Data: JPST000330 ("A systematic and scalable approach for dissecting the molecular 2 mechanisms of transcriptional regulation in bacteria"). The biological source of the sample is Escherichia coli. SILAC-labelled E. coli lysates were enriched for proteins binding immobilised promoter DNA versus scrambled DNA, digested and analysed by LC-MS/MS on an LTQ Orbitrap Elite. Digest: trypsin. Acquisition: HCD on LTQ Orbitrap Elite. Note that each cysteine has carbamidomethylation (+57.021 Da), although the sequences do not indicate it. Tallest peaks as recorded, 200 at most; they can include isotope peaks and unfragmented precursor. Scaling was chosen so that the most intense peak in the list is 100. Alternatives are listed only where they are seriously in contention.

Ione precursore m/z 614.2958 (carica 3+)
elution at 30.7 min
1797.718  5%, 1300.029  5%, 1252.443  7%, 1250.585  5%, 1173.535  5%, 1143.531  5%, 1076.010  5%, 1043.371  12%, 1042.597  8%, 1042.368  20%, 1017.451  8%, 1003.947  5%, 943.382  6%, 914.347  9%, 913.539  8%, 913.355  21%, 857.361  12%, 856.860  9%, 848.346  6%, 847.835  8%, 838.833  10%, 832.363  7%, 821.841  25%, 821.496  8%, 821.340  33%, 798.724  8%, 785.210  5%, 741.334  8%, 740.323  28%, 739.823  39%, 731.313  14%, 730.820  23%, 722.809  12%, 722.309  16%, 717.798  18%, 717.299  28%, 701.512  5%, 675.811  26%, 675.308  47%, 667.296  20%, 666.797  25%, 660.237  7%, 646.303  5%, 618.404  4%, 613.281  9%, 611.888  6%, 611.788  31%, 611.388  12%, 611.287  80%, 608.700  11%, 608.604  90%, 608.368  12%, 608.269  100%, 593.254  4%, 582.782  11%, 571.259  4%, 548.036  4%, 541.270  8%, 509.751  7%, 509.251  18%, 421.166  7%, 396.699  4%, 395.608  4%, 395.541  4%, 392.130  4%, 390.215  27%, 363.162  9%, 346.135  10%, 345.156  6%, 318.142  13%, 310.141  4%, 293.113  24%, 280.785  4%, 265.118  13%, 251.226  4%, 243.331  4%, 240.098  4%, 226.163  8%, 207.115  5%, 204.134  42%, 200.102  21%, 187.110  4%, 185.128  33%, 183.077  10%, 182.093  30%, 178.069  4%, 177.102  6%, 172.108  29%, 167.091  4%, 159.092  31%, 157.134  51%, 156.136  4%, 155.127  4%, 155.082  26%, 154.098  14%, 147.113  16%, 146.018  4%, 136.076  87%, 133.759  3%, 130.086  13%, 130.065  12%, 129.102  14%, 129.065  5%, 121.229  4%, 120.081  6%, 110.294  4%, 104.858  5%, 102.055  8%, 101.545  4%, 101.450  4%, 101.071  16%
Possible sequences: {"QAYEQGFSQRGAQWGK": 0.99}
Mods: none
Theoretical neutral mass: 1839.8652 Da
Precursor error: +0.2 ppm
Share of listed intensity explained: 57%
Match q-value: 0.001
Protein match: G/U mismatch-specific DNA glycosylase (mug, Q8XAN4)
Protein positions: 110-125
Order not fixed by the main ion series: Q1-A2, S8-R10, G11-Q13
Peak annotations:
147.113 y1
204.134 y2
390.215 y3
646.303 y6
509.251 y9^2
582.782 y10^2
611.287 y11^2
675.308 y12^2
200.102 b2
363.162 b3
129.102 y1-H2O
130.086 y1-NH3
187.110 y2-NH3
666.797 y12-NH3^2
731.313 y13-NH3^2
182.093 b2-H2O
183.077 b2-NH3
345.156 b3-H2O
346.135 b3-NH3
660.237 b6-NH3
717.299 b13-H2O^2
101.071 a1
172.108 a2
608.269 precursor-H2O^3
129.065 int. GA
265.118 int. YE-CO
293.113 int. YE
421.166 int. YEQ
102.055 imm. E
120.081 imm. F
136.076 imm. Y
159.092 imm. W
509.751 y9^2 isotope
608.604 precursor-H2O^3 isotope
611.788 y11^2 isotope
667.296 y12-NH3^2 isotope
675.811 y12^2 isotope
717.798 b13-H2O^2 isotope